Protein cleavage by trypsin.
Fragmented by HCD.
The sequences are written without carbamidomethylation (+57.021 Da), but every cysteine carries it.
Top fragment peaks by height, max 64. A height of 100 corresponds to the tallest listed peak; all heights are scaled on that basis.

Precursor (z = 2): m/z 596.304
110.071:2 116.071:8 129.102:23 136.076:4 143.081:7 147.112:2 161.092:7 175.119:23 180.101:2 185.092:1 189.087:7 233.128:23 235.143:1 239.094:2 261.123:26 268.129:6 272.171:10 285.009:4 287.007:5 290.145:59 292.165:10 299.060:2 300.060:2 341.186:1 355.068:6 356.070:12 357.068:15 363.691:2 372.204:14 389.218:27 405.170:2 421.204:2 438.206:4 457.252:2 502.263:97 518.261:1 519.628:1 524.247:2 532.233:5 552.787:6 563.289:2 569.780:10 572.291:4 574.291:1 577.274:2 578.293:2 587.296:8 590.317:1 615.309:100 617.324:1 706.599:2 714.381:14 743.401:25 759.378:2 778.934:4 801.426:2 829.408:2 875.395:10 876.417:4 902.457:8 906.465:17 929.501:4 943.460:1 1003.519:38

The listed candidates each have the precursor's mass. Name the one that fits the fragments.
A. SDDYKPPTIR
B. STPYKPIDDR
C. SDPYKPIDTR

Option B.

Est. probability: 99%
Interpreted peaks:
136.076  immonium Y
161.092  a2
175.119  y1
189.087  b2
233.128  PY-CO internal
261.123  PY internal
268.129  b3-H2O
290.145  y2
292.165  YK internal
363.691  y6-NH3²⁺
372.204  y6²⁺
389.218  PYK internal
405.170  y3
502.263  y8²⁺
518.261  y4
552.787  y9²⁺
587.296  precursor-H2O²⁺
615.309  y5
714.381  PYKPID internal
743.401  y6
902.457  b8
906.465  y7
1003.519  y8